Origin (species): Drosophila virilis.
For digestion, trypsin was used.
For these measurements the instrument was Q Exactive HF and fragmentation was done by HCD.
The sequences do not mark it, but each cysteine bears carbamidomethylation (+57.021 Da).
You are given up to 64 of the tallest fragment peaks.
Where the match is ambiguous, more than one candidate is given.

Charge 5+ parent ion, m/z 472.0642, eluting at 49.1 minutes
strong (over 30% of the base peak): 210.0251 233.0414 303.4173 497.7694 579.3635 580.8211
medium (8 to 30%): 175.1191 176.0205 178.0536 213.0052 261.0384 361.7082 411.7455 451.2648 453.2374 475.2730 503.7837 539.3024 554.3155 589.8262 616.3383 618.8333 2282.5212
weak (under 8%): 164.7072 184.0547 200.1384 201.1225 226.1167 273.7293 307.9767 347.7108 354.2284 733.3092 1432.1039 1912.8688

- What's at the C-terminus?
  The residue is arginine (R).

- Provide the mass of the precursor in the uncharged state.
  Taking the proton mass 1.00728 off the m/z and then multiplying by 5 gives 2355.285 Da.

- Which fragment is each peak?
  * 175.1191 = y1
* 451.2648 = y3
* 579.3635 = y4
* 354.2284 = y5++
* 411.7455 = y6++
* 497.7694 = y8++
* 554.3155 = y9++
* 361.7082 = b6++
* 475.2730 = b8++
* 503.7837 = b9++
* 539.3024 = b10++
* 589.8262 = b11++
* 580.8211 = b11-H2O++
* 616.3383 = b12-H2O++

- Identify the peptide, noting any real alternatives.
  IFRPAHVQGATAIGDDKKLYR
P(correct): 99%
Close rivals: nothing close

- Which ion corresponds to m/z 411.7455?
  The peak at m/z 411.7455 belongs to y6++, i.e. the last 6 residues (DKKLYR), charge 2+.